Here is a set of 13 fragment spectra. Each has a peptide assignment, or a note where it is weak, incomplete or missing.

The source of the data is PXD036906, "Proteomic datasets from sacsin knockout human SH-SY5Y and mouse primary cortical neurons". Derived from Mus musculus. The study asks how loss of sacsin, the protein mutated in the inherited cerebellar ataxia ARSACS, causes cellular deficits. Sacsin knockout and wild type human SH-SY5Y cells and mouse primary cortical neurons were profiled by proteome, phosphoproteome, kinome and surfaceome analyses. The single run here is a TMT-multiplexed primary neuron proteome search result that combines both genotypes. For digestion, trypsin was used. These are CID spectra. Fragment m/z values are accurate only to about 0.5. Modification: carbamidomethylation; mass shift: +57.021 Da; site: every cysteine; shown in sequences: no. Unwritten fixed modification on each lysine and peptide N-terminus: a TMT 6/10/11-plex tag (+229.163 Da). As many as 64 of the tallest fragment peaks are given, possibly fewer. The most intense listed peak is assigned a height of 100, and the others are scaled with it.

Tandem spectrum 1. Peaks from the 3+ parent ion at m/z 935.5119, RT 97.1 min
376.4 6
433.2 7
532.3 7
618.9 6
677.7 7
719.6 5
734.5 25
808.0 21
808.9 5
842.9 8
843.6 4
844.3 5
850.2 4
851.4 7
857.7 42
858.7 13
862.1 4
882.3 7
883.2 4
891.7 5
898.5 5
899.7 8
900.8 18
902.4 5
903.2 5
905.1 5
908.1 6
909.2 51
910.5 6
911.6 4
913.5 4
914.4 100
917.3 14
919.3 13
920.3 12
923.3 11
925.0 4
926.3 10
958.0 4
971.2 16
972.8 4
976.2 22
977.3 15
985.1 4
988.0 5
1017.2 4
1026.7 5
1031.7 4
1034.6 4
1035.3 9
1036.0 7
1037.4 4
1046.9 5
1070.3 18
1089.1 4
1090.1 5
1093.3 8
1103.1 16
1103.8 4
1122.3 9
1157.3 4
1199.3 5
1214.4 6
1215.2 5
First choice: INHGVLSAEGFLFVLGGQDENK isolated at M+2
Conf.: near certain, 98%
Theoretical neutral mass: 2801.5118 Da
Intensity explained: 41%
Residues whose order the peaks leave open: I1-F11, D19-K22
Fragment assignments: [(914.4, "b15^2"), (857.7, "b14^2"), (734.5, "b12^2"), (976.2, "y7"), (808.0, "b13^2"), (971.2, "b17^2"), (977.3, "y7 iso1"), (919.3, "y6"), (1035.3, "b18^2"), (677.7, "b11^2"), (844.3, "y5-H2O")]

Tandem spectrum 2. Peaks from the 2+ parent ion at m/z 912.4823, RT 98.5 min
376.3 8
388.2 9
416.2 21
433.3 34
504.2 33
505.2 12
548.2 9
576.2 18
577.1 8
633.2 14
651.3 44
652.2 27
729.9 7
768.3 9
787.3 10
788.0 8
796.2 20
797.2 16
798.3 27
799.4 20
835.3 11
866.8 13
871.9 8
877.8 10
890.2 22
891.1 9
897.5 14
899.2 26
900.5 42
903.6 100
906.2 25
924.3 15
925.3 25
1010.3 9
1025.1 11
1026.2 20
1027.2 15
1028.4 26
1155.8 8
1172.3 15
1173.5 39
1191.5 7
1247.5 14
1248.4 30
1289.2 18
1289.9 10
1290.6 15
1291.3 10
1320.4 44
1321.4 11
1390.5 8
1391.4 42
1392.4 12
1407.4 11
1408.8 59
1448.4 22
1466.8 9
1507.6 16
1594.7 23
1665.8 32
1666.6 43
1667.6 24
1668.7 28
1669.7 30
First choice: SVCGYQ[Deamidated]TFFAGK
Conf.: toss-up, 55%
Next best: SVCGYQTFFAGK isolated at M+1 (long shot, 35%)
The 1 Da shift has two readings: isotope or deamidation.
Fragment assignments, taking the likeliest candidate: [(903.6, "precursor-H2O^2"), (1408.8, "y10"), (1320.4, "b9"), (651.3, "y4"), (1391.4, "b10"), (1173.5, "b8"), (433.3, "y2"), (504.2, "y3"), (1248.4, "y9"), (798.3, "y5"), (899.2, "y6"), (1028.4, "y7"), (925.3, "b6"), (1448.4, "b11"), (416.2, "b2"), (1026.2, "b7"), (796.2, "b5"), (576.2, "b3"), (1507.6, "y11"), (1027.2, "b7 iso1"), (633.2, "b4"), (505.2, "y3 iso1"), (1392.4, "b10 iso1"), (1321.4, "b9 iso1"), (768.3, "a5"), (548.2, "a3"), (388.2, "a2"), (376.3, "y1"), (1390.5, "y10-H2O"), (577.1, "b3 iso1"), (1191.5, "y8")]

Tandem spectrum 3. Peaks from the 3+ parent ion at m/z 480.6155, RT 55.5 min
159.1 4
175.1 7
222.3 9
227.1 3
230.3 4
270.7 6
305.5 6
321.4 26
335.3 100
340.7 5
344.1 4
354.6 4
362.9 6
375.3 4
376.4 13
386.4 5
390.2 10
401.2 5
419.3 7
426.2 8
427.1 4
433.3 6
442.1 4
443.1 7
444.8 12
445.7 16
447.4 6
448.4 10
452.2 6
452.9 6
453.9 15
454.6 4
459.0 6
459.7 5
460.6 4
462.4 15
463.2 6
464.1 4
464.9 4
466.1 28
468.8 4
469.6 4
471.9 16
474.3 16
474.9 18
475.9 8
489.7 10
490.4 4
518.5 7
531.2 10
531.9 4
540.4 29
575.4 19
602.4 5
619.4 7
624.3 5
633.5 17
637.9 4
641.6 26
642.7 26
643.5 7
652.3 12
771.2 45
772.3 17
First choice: GRPEPVITWR
Conf.: near certain, 99%
Theoretical neutral mass: 1438.8248 Da
Intensity explained: 42%
Residues whose order the peaks leave open: G1-R2, P3-E4, P5-V6, T8-W9
Fragment assignments: [(335.3, "b4^2"), (771.2, "y6"), (540.4, "b3 or b8^2"), (575.4, "y4"), (474.9, "precursor-H2O^3"), (772.3, "y6 iso1"), (633.5, "b9^2"), (462.4, "y3"), (489.7, "b7^2"), (222.3, "b2^2"), (175.1, "y1"), (463.2, "y3 iso1"), (386.4, "y6^2"), (159.1, "imm(W)")]

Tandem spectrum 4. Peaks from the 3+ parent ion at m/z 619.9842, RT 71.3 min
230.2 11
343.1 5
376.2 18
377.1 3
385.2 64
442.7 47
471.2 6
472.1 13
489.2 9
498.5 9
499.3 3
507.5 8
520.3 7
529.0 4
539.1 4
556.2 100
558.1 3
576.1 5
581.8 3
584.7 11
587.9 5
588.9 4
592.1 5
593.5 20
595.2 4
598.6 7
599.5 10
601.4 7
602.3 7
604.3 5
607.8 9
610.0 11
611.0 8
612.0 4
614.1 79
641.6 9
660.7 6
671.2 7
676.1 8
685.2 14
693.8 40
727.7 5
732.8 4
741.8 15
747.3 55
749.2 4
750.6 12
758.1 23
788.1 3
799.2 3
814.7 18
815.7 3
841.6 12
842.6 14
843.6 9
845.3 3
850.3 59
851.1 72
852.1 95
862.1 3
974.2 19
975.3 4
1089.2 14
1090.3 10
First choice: LEGQMGEDGNSIK plus a sodium ion in place of a proton (+21.982 Da), site not determined
Conf.: very likely, 90%
Fragment assignments: [(556.2, "b8^2"), (614.1, "precursor-H2O^3"), (747.3, "y5"), (442.7, "y6^2"), (693.8, "y11^2"), (758.1, "y12^2"), (974.2, "b7"), (376.2, "y1"), (741.8, "b12^2"), (472.1, "b2"), (584.7, "b9^2"), (641.6, "b10^2"), (489.2, "y2"), (507.5, "y7^2"), (601.4, "y9^2"), (471.2, "y2-H2O"), (343.1, "b1"), (975.3, "b7 iso1"), (732.8, "b12-H2O^2"), (845.3, "b6"), (377.1, "y1 iso1")]

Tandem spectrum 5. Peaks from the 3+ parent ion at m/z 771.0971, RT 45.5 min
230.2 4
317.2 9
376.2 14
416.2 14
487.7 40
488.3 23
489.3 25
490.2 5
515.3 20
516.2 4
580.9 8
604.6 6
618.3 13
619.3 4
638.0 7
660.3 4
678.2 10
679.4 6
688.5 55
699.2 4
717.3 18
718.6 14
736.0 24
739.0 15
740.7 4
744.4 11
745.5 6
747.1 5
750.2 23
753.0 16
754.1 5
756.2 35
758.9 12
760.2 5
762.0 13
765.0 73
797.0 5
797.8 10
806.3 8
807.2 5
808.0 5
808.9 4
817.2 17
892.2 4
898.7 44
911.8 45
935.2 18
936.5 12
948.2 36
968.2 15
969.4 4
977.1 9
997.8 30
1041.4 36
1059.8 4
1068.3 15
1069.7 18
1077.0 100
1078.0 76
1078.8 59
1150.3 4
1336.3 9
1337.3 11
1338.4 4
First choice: SVVYQETNGETRVEIK isolated at M+1
Conf.: near certain, 99%
Theoretical neutral mass: 2309.2633 Da
Intensity explained: 50%
Residues whose order the peaks leave open: G9-E10, T11-R12
Fragment assignments: [(765.0, "precursor-H2O^3"), (688.5, "y10^2"), (911.8, "b14^2"), (898.7, "y13^2"), (487.7, "y6^2"), (948.2, "y14^2"), (997.8, "y15^2"), (489.3, "y2"), (515.3, "b3"), (935.2, "b6"), (717.3, "y4"), (817.2, "y12^2"), (753.0, "y11^2"), (968.2, "b15^2"), (416.2, "b2"), (376.2, "y1"), (618.3, "y3"), (678.2, "b4"), (797.8, "b12^2"), (1336.3, "b10"), (317.2, "b1"), (806.3, "b5"), (580.9, "y8^2"), (638.0, "y9^2"), (807.2, "b5 iso1"), (490.2, "y2 iso1"), (619.3, "y3 iso1"), (516.2, "b3 iso1"), (699.2, "y4-H2O")]

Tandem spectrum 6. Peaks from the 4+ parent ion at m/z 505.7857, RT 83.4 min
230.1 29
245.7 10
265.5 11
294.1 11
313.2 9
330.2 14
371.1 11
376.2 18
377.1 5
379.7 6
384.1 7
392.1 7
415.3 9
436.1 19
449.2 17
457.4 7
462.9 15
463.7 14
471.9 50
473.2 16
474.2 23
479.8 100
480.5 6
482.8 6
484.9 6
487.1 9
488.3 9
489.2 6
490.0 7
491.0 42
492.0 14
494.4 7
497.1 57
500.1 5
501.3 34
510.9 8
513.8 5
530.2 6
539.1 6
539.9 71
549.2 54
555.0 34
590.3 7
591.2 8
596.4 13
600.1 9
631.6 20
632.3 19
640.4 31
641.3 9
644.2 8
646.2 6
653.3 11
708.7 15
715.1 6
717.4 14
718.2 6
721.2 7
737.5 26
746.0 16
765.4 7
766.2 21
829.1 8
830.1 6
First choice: unknown

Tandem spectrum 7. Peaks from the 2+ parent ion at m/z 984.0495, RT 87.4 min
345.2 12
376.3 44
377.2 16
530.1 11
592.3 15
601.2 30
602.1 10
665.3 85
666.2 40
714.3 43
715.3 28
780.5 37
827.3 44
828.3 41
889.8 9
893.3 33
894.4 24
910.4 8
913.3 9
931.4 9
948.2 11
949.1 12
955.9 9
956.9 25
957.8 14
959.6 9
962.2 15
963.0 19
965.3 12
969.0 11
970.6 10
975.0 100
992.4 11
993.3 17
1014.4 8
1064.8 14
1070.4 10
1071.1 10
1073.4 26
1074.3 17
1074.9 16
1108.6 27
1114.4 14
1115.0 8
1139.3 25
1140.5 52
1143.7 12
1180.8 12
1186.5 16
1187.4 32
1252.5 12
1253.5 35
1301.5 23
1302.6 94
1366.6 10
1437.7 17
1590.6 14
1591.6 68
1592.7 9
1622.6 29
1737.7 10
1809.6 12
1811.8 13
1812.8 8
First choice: DGQAIIFVIDSSDK isolated at M+1
Conf.: near certain, 99%
Theoretical neutral mass: 1965.0825 Da
Intensity explained: 39%
Residues whose order the peaks leave open: G2-Q3, S11-D13
Fragment assignments: [(665.3, "y4"), (827.3, "b6"), (376.3, "y1"), (714.3, "b5"), (666.2, "y4 iso1"), (780.5, "y5"), (893.3, "y6"), (601.2, "b4"), (1073.4, "b8"), (1139.3, "y8"), (894.4, "y6 iso1"), (1301.5, "b10"), (1074.3, "b8 iso1"), (1186.5, "b9"), (377.2, "y1 iso1"), (1590.6, "b13"), (345.2, "b1"), (1252.5, "y9"), (530.1, "b3"), (992.4, "y7"), (602.1, "b4 iso1")]

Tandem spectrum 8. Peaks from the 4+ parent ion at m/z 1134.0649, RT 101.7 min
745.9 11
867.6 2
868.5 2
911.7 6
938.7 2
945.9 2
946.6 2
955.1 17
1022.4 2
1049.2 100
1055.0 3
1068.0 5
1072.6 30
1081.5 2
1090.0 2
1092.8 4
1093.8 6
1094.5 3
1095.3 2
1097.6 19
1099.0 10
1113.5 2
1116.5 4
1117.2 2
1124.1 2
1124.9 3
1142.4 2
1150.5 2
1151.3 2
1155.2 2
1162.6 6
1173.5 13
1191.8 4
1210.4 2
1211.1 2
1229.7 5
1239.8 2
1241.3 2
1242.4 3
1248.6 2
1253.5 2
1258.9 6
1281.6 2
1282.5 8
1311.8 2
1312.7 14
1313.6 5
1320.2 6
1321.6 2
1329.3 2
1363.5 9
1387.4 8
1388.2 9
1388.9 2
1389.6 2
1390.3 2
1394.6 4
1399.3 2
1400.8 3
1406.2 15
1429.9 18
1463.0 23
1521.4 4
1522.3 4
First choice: ADDTFEALRIEPFSSPPELPDVMKPQDSGGSANEQAVQ isolated at M+2
Conf.: very likely, 90%
Theoretical neutral mass: 4530.2266 Da
Intensity explained: 37%
Residues whose order the peaks leave open: A1-E11, P12-F13, P16-L19, P20-K24, P25-Q26, D27-Q38
Fragment assignments: [(1049.2, "b24^3"), (955.1, "b15^2"), (1173.5, "b19^2"), (745.9, "b11^2"), (1387.4, "y14"), (1162.6, "y12"), (911.7, "b14^2"), (1521.4, "y27^2"), (1399.3, "y25^2")]

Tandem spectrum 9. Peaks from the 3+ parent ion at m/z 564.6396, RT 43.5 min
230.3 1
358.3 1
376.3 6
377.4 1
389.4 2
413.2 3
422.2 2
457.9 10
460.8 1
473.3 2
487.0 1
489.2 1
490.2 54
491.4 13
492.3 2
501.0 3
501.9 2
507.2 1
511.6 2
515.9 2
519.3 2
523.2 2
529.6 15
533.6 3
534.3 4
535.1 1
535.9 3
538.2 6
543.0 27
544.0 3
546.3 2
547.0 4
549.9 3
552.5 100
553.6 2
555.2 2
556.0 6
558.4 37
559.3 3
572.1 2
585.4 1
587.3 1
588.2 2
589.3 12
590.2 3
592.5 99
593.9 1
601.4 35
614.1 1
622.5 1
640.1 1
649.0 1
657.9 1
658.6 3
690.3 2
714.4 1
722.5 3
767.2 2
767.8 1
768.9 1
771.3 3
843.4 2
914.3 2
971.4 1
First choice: DDQPSAASTVNK isolated at M+1
Conf.: near certain, 99%
Theoretical neutral mass: 1689.8939 Da
Intensity explained: 79%
Residues whose order the peaks leave open: D1-Q3, P4-A7
Fragment assignments: [(552.5, "y9^2"), (592.5, "b10-H2O^2"), (490.2, "y2"), (558.4, "precursor-H2O^3"), (601.4, "b10^2"), (543.0, "b9-H2O^2"), (491.4, "y2 iso1"), (589.3, "y3"), (457.9, "b7^2"), (376.3, "y1"), (590.2, "y3 iso1"), (413.2, "b6-H2O^2"), (473.3, "y2-NH3"), (389.4, "y5^2"), (690.3, "y4"), (914.3, "b7"), (377.4, "y1 iso1")]

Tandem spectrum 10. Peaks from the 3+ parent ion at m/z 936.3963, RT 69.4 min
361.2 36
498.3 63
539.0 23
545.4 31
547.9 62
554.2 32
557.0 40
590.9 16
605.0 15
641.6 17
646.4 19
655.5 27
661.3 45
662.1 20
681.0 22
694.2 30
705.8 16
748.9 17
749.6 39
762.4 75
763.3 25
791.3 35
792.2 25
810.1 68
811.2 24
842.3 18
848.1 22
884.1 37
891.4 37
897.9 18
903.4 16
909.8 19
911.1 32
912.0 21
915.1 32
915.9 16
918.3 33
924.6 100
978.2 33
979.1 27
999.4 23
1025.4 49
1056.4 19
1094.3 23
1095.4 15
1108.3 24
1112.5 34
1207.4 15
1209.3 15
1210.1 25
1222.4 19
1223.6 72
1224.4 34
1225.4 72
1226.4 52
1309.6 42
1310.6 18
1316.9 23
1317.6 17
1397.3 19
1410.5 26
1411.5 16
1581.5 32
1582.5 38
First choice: CCMETNSLGNTSDESETYHWR isolated at M+1
Conf.: near certain, 98%
Theoretical neutral mass: 2805.1632 Da
Intensity explained: 61%
Residues whose order the peaks leave open: C2-M3, T5-N6, G9-N10
Fragment assignments: [(762.4, "y5"), (1223.6, "b19^2"), (1225.4, "b8"), (810.1, "b4"), (498.3, "y3"), (1226.4, "b8 iso1"), (1025.4, "b6"), (661.3, "y4"), (1309.6, "y10"), (749.6, "b11^2"), (1582.5, "y13 iso1"), (891.4, "y6"), (361.2, "y2"), (791.3, "y13^2"), (1112.5, "b7"), (978.2, "y7"), (915.1, "b14^2"), (1581.5, "y13"), (554.2, "y8^2"), (655.5, "y10^2"), (1410.5, "y11"), (763.3, "y5 iso1"), (811.2, "b4 iso1"), (1094.3, "b7-H2O"), (1316.9, "b20^2"), (848.1, "y14^2"), (681.0, "b3"), (662.1, "y4 iso1"), (1222.4, "y9"), (646.4, "y10-H2O^2"), (1310.6, "y10 iso1"), (705.8, "y11^2"), (1411.5, "y11 iso1"), (1207.4, "b8-H2O"), (1209.3, "y20^2")]

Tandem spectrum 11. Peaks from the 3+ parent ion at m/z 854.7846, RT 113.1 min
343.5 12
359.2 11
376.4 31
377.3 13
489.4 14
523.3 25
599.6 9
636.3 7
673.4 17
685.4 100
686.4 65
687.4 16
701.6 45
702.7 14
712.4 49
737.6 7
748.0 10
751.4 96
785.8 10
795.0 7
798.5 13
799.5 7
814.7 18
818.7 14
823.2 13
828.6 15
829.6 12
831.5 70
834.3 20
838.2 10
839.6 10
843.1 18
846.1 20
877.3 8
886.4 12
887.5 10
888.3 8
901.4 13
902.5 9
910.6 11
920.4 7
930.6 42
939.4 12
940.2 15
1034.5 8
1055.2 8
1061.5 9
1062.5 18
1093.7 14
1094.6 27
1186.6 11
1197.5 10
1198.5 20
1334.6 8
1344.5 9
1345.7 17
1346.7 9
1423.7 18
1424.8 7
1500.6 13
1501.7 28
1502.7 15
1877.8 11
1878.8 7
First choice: VVDTFQ[Deamidated]DYFGVCSEPVIK
Conf.: likely, 80%
Next best: VVDTFQDYFGVCSEPVIK isolated at M+1 (long shot, 10%)
The 1 Da shift has two readings: isotope or deamidation.
Fragment assignments, taking the likeliest candidate: [(685.4, "y4"), (751.4, "b11^2"), (831.5, "b12^2"), (701.6, "b10^2"), (930.6, "b14-H2O^2"), (376.4, "y1"), (1501.7, "b11"), (1198.5, "b8"), (673.4, "b9^2"), (1345.7, "b9"), (1502.7, "b11 iso1"), (489.4, "y2"), (901.4, "y6"), (939.4, "b14^2"), (886.4, "y13^2"), (343.5, "y4^2"), (1877.8, "b14"), (359.2, "y1-NH3"), (1061.5, "y7"), (1346.7, "b9 iso1"), (920.4, "b6"), (1878.8, "b14 iso1")]

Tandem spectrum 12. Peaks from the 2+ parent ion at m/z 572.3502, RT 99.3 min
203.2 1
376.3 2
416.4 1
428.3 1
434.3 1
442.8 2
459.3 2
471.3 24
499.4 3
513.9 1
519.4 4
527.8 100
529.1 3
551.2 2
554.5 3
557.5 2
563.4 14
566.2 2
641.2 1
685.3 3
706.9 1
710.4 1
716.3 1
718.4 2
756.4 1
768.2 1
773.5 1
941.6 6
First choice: VVTGVANALA
Conf.: very likely, 90%
Theoretical neutral mass: 1142.6862 Da
Intensity explained: 14%
Residues whose order the peaks leave open: V1-T3, G4-V5, A6-A8, L9-A10
Fragment assignments: [(563.4, "precursor-H2O^2"), (941.6, "b8"), (529.1, "b3"), (685.3, "b5")]

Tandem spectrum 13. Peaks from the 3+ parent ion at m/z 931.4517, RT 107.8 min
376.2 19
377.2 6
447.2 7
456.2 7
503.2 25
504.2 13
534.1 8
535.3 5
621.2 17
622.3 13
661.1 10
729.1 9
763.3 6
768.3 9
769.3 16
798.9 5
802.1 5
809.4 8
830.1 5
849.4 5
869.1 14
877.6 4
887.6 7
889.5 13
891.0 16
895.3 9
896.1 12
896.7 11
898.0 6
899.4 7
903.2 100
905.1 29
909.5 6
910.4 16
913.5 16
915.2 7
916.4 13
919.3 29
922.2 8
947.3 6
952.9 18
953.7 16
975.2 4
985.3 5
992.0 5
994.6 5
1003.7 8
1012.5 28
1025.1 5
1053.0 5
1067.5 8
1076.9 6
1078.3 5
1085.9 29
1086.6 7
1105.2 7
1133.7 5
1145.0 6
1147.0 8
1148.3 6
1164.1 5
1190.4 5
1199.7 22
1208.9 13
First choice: SSVPSGGSLFGDDEDDDLFSSAK isolated at M+2
Conf.: very likely, 90%
Theoretical neutral mass: 2789.3285 Da
Intensity explained: 18%
Residues whose order the peaks leave open: S1-V3, P4-L9, F10-D12, D13-L18
Fragment assignments: [(1085.9, "b19^2"), (503.2, "b3"), (376.2, "y1"), (621.2, "y4"), (661.1, "b12^2"), (895.3, "y14^2"), (768.3, "y5"), (534.1, "y3"), (447.2, "y2"), (377.2, "y1 iso1")]